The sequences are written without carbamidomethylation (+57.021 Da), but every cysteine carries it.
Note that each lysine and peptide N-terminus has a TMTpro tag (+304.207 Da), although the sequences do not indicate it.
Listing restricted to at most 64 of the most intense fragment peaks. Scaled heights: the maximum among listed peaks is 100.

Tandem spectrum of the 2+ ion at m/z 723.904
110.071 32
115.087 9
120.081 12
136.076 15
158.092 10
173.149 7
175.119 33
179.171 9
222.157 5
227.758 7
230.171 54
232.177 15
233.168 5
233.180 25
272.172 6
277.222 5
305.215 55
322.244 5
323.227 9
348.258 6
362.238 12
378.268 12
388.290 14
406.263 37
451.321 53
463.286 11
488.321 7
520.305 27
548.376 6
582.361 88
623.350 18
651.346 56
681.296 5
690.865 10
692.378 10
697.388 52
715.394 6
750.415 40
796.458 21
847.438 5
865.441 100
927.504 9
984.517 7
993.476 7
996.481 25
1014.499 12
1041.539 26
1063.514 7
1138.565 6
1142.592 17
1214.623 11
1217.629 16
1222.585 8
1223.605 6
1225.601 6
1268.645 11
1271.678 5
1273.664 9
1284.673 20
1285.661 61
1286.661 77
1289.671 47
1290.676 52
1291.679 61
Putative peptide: TGGMVDMK
Match probability: 99%
Modified residues: only the fixed ones | Chemical formula: C49[13C]14H109N11[15N]4O18S2 | Share of listed intensity explained: 46% | Species: Homo sapiens | Measured neutral mass: 1445.793 Da | Order taken from the database: none
What each peak is:
451.32,y1
582.36,y2
697.39,y3
796.46,y4
927.50,y5
984.52,y6
1041.54,y7
406.26,b1
463.29,b2
520.31,b3
651.35,b4
750.42,b5
865.44,b6
996.48,b7
847.44,b6-H2O
378.27,a1
623.35,a4
715.39,parent-NH3++
305.22,whole tag

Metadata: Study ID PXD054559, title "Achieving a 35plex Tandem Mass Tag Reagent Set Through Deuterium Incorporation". Species: Homo sapiens. Sample conditions: material: cells. Digestion was done with trypsin. Fragmented using HCD.